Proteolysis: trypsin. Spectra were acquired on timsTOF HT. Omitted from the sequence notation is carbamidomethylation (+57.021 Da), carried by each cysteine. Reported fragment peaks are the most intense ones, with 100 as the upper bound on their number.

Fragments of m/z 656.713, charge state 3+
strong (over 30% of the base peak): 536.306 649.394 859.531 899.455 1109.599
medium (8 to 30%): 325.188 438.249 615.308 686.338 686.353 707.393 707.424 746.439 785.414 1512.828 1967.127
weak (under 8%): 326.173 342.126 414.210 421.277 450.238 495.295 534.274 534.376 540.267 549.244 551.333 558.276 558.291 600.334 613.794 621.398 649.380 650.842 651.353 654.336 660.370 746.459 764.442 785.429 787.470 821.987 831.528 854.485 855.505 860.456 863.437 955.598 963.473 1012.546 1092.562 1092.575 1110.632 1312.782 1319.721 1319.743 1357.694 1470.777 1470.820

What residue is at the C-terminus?
K (lysine).

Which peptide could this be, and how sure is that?
- PLDPLLPIPLNVATTHEK | confident, 99%

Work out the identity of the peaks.
1109.599 y10 | 649.394 b6 | 536.306 b5 | 899.455 y8 | 859.531 b8 | 686.353 y6 | 325.188 internal-PLN | 746.439 b7 | 785.414 y7 | 615.308 y5 | 660.370 y12^2+ | 326.173 b3 | 821.987 y15^2+ | 621.398 a6 | 495.295 internal-PLNVA | 651.353 y12-18^2+ | 1319.721 y12 | 450.238 y8^2+ | 764.442 y14-18^2+ | 1012.546 y9 | 1092.562 y10-17

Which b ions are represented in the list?
b3, b5, b6, b7 and b8.

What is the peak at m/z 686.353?
At m/z 686.353: y6, corresponding to the last 6 residues (ATTHEK), charge 1+.

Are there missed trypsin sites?
The peptide contains none.